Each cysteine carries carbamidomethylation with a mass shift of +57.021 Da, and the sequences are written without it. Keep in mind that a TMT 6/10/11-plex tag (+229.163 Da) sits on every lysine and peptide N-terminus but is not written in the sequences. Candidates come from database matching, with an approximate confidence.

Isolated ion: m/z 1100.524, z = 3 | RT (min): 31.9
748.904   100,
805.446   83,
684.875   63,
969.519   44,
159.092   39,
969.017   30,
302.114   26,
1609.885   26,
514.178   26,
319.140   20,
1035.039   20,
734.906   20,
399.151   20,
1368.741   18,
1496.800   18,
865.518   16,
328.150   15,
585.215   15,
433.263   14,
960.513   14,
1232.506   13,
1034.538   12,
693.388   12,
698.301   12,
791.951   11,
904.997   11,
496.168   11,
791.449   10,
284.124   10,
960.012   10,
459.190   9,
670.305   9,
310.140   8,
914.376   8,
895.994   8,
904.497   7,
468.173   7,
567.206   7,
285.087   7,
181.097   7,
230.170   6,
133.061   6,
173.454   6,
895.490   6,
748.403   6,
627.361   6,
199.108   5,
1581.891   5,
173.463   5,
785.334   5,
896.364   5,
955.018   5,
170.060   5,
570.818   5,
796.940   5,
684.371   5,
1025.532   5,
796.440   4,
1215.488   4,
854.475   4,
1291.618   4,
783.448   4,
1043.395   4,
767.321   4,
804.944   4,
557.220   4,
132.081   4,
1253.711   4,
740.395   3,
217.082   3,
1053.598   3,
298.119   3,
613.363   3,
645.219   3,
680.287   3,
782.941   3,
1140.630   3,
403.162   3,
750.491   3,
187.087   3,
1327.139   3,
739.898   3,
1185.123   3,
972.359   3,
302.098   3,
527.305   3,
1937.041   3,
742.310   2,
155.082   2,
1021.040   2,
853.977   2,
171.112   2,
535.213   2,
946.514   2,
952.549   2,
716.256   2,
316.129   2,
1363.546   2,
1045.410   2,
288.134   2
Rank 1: YKDSTSLDQLPTEMPGEDDALSEWN [high]
Modified residues: only the fixed ones; Formula: C137[13C]8H221N31[15N]2O52S; Cleavages seen: 16 of 24; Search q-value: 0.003; Source protein: Sperm acrosome membrane-associated protein 1 (SPACA1, Q9HBV2); Taxon: Homo sapiens; Observed mass: 3298.550 Da; Specificity: one end was not made by the enzyme; Order not shown by the fragments: Y1-K2, P15-L21, S22-E23
Fragment ions: {"133.061": "y1 +N", "319.140": "y2 +W", "535.213": "y4 +SE", "1232.506": "y11", "1363.546": "y12 +M", "750.491": "b2 +YK", "865.518": "b3 +D", "433.263": "b3²⁺", "952.549": "b4 +S", "1053.598": "b5 +T", "527.305": "b5²⁺", "1140.630": "b6 +S", "570.818": "b6²⁺", "1253.711": "b7 +L", "627.361": "b7²⁺", "1368.741": "b8 +D", "684.875": "b8²⁺", "1496.800": "b9 +Q", "748.904": "b9²⁺", "1609.885": "b10 +L", "805.446": "b10²⁺", "853.977": "b11²⁺ +P", "904.497": "b12²⁺ +T", "1937.041": "b13 +E", "969.017": "b13²⁺", "1034.538": "b14²⁺ +M", "302.114": "y2-NH3", "1215.488": "y11-NH3", "739.898": "b9-H2O²⁺", "740.395": "b9-NH3²⁺", "796.440": "b10-H2O²⁺", "796.940": "b10-NH3²⁺", "895.490": "b12-H2O²⁺", "960.012": "b13-H2O²⁺", "1025.532": "b14-H2O²⁺", "1581.891": "a10", "155.082": "int. PG", "171.112": "int. PT-CO", "181.097": "int. PT-H2O", "199.108": "int. PT", "217.082": "int. SE", "284.124": "int. PGE", "288.134": "int. EW-CO", "298.119": "int. EW-H2O", "302.098": "int. GED", "310.140": "int. PTE-H2O", "316.129": "int. EW", "328.150": "int. PTE", "399.151": "int. PGED", "403.162": "int. SEW", "459.190": "int. PTEM", "514.178": "int. PGEDD", "585.215": "int. PGEDDA", "159.092": "Imm-W", "230.170": "tag ion", "854.475": "b11²⁺ 13C", "895.994": "b12-H2O²⁺ 13C", "904.997": "b12²⁺ 13C", "960.513": "b13-H2O²⁺ 13C", "969.519": "b13²⁺ 13C", "1035.039": "b14²⁺ 13C"}

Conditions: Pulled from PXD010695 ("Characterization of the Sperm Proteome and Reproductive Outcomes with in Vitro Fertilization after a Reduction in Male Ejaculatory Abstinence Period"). Sample source (organism): Homo sapiens. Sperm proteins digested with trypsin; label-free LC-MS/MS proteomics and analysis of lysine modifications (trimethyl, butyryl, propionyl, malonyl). The sample: material: sperm from semen; clinical group: normal. The proteins were cleaved with trypsin. Tandem mass spectra were obtained on Orbitrap Fusion by means of HCD fragmentation.